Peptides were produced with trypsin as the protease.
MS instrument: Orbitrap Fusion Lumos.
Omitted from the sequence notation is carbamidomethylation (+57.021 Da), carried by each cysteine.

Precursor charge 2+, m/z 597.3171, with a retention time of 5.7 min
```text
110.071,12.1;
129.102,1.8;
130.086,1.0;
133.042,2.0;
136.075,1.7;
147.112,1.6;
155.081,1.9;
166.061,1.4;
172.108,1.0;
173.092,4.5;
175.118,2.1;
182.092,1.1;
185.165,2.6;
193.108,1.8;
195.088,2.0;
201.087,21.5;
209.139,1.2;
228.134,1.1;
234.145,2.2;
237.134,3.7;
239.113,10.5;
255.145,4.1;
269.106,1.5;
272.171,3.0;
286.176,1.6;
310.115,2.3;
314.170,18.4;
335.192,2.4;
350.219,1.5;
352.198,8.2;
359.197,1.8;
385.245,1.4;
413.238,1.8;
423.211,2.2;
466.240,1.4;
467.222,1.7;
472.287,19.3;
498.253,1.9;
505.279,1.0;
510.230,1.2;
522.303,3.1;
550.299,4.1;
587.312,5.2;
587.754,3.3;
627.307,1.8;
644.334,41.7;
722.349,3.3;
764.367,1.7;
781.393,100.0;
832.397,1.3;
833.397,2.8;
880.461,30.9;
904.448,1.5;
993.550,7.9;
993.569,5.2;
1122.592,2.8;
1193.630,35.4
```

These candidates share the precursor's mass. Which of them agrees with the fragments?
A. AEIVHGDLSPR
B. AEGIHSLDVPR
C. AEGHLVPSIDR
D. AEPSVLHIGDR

Answer: A, AEIVHGDLSPR. Totals of matched b and y ions: 14 for A, 5 for B, 5 for C and 4 for D.

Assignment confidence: 99%
Interpreted peaks: Imm-H (110.071), a2 (173.092), y1 (175.118), int(HG) (195.088), b2 (201.087), int(VH-CO) (209.139), int(VH) (237.134), y2-NH3 (255.145), y2 (272.171), a3 (286.176), int(HGD) (310.115), b3 (314.170), int(IVH) (350.219), a4 (385.245), b4 (413.238), y4 (472.287), a5 (522.303), b5 (550.299), y5 (587.312), y6-NH3 (627.307), y6 (644.334), b7 (722.349), y7-NH3 (764.367), y7 (781.393), y8 (880.461), b9-H2O (904.448), y9 (993.550), y10 (1122.592), precursor (1193.630)